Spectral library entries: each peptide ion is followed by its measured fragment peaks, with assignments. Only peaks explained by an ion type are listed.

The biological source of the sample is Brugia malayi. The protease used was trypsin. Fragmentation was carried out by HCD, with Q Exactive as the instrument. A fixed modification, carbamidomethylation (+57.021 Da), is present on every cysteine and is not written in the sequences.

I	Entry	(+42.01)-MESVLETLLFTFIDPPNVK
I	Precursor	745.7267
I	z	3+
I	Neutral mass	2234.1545
> 1177.617, 5 = y10
> 1030.549, 6 = y9
> 929.506, 5 = y8
> 927.439, 3 = b8-18
> 782.436, 5 = y7
> 669.353, 7 = y6
> 602.280, 3 = b5
> 554.325, 100 = y5
> 489.197, 7 = b4
> 471.187, 24 = b4-18
> 457.273, 18 = y4
> 440.248, 3 = y4-17
> 408.221, 6 = int PPNV
> 390.129, 8 = b3
> 372.119, 38 = b3-18
> 360.221, 3 = y3
> 344.177, 7 = int LET
> 343.195, 3 = y3-17
> 326.168, 13 = int IDP
> 311.169, 6 = int PNV
> 309.153, 10 = int PPN
> 303.098, 12 = b2
> 261.158, 5 = int LF
> 249.121, 6 = int FT
> 246.179, 4 = y2
> 243.132, 9 = int LE
> 233.163, 8 = int LF-28
> 231.111, 5 = int FT-18
> 227.173, 3 = int LL
> 221.127, 10 = int FT-28
> 217.080, 3 = int ES
> 215.137, 9 = int TL
> 213.158, 4 = int VL
> 213.085, 8 = int DP
> 212.101, 17 = int PN
> 199.179, 3 = int LL-28
> 199.070, 23 = int ES-18
> 197.127, 2 = int TL-18
> 187.143, 6 = int TL-28
> 187.107, 3 = int SV
> 185.163, 3 = int VL-28
> 185.091, 3 = int DP-28
> 174.057, 23 = b1
> 159.112, 4 = int SV-28
> 147.112, 5 = y1
> 146.062, 19 = a1
> 130.086, 3 = y1-17
> 129.101, 6 = y1-18
> 120.080, 43 = imm F
> 104.052, 15 = imm M
> 102.055, 16 = imm E
Certainty: 99%